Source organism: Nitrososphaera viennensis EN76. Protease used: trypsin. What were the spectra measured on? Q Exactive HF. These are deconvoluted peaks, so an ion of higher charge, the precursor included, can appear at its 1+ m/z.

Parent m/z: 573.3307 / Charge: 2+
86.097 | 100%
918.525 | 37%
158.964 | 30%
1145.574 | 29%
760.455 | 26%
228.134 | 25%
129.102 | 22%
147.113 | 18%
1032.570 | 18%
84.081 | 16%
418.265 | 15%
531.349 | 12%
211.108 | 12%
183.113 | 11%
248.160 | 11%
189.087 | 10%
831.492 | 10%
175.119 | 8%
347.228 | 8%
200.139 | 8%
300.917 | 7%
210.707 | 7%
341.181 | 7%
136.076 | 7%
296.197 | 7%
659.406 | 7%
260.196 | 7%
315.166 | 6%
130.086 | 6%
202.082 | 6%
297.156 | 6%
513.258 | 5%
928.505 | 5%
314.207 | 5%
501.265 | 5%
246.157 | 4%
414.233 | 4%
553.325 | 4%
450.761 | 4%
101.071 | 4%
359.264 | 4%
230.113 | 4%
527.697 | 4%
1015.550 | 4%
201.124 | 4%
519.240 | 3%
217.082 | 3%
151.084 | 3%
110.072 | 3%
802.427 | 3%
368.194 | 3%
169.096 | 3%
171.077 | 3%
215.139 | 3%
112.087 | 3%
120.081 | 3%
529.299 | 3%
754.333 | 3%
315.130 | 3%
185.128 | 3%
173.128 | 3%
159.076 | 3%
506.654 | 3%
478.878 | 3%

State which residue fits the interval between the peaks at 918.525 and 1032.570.
The gap amounts to 114.045; the matching residue is asparagine (N) at residue mass 114.043.

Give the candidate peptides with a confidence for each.
INSATQIAVTK 99%

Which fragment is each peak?
84.08 imm. K-NH3, 86.10 imm. L/I, 101.07 imm. Q, 129.10 y(1)-H2O, 130.09 y(1)-NH3, 147.11 y(1), 159.08 int(SA), 173.13 int(VT-CO), 183.11 int(VT-H2O), 185.13 int(IA), 200.14 a(2), 201.12 int(VT), 202.08 int(NS), 211.11 b(2)-NH3, 228.13 b(2), 230.11 int(TQ), 248.16 y(2), 297.16 b(3)-H2O, 315.17 b(3), 347.23 y(3), 368.19 b(4)-H2O, 414.23 int(ATQI), 418.27 y(4), 450.76 y(9)-H2O^2, 531.35 y(5), 659.41 y(6), 760.46 y(7), 831.49 y(8), 918.53 y(9), 1015.55 y(10)-NH3, 1032.57 y(10)

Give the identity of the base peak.
Peak m/z 86.097 -> imm. L/I: the immonium ion of leucine or isoleucine.

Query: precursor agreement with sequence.
Calc. m/z 573.3299, error +1.4 ppm.

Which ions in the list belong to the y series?
y1, y2, y3, y4, y5, y6, y7, y8, y9 and y10.

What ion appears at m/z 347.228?
That peak, m/z 347.228, is y(3): the last 3 residues (VTK), charge 1+.